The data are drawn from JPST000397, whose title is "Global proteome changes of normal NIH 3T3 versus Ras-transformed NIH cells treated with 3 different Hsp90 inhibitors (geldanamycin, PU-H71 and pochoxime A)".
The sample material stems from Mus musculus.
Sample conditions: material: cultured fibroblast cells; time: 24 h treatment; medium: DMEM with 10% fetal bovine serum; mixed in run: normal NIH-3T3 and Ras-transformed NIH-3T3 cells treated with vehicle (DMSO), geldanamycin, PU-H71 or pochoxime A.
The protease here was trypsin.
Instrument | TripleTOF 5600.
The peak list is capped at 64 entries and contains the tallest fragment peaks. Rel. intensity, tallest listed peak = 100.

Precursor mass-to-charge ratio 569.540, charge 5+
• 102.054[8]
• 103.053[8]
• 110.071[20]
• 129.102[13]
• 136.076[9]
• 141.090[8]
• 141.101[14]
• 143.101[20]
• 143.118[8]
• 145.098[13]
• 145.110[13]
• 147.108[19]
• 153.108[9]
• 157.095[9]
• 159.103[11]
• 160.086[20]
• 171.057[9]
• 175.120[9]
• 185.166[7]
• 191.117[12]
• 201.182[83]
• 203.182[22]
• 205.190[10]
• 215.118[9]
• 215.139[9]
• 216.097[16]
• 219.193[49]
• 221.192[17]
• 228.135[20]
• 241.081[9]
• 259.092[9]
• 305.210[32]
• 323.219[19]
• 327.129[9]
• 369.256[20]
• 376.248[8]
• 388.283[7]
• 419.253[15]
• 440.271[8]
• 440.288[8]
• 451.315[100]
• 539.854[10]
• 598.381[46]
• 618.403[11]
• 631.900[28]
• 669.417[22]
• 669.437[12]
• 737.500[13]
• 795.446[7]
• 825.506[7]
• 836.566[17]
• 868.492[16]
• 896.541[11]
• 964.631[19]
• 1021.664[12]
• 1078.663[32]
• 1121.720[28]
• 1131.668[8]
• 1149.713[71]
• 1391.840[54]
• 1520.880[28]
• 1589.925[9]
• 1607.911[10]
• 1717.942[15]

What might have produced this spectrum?
(itraq8)-K(itraq8)VQGGALEESQLVAGVAFK(itraq8) (prob. 99%)

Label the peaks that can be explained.
102.05 = E immonium; 129.10 = int. GV-CO; 157.10 = int. GV; 216.10 = int. SQ; 228.14 = int. VQ; 241.08 = int. EE-H2O; 259.09 = int. EE; 305.21 = tag ion; 369.26 = b1++; 451.32 = y1+; 598.38 = y2+; 631.90 = b7++; 669.42 = y3+; 737.50 = b1+; 795.45 = b10-H2O++; 825.51 = y5+; 836.57 = b2+; 868.49 = b11++; 896.54 = y6+; 964.63 = b3+; 1021.66 = b4+; 1078.66 = b5+; 1121.72 = a6+; 1149.71 = b6+; 1391.84 = b8+; 1520.88 = b9+; 1607.91 = b10+; 1717.94 = b11-H2O+

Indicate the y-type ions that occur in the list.
y1, y2, y3, y5 and y6.